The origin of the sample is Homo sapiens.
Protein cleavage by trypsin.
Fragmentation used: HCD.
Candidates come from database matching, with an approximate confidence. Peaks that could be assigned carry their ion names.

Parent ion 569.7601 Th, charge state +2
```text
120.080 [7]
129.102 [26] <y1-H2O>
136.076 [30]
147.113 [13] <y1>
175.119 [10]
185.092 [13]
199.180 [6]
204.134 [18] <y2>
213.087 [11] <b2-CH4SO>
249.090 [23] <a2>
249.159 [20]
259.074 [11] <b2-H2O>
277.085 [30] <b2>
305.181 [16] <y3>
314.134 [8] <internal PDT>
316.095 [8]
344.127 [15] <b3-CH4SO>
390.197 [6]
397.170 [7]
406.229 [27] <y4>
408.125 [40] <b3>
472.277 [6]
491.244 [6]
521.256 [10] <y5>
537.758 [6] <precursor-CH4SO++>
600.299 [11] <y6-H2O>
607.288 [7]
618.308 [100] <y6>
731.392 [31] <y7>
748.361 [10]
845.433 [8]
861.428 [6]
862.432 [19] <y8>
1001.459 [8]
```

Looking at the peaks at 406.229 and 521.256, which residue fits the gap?
The spacing of 115.027 matches aspartate (D), whose residue mass is 115.027.

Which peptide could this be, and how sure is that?
M[Oxidation]EMLPDTTGK
Estimated confidence: confident
Competing matches: none close